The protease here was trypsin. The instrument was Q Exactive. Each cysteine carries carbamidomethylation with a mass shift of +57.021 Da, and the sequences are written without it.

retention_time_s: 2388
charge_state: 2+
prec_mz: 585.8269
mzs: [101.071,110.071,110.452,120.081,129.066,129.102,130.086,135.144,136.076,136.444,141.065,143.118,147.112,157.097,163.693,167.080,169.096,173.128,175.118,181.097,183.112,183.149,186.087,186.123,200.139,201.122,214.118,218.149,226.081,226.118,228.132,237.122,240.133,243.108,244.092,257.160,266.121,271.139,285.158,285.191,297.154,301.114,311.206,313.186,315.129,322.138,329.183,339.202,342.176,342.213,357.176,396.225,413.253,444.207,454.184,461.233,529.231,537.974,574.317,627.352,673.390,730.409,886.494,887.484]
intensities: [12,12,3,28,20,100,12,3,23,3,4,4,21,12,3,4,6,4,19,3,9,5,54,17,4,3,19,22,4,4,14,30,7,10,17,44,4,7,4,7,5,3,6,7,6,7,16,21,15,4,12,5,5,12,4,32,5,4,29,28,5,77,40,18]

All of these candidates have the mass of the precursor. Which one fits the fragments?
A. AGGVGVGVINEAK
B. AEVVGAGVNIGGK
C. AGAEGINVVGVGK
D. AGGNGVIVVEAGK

Option A, AGGVGVGVINEAK. Matched b and y fragment ions: 10 for A, 1 for B, 2 for C and 3 for D.

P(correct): 99%
Fragment assignments:
147.11 → y1
218.15 → y2
461.23 → y4
574.32 → y5
673.39 → y6
730.41 → y7
886.49 → y9
129.07 → b2
186.09 → b3
342.18 → b5
129.10 → y1-H2O
130.09 → y1-NH3
200.14 → y2-H2O
201.12 → y2-NH3
329.18 → y3-H2O
444.21 → y4-NH3
101.07 → a2
214.12 → GGV internal
271.14 → GGVG internal
313.19 → GVGV internal
315.13 → NEA internal
357.18 → INE internal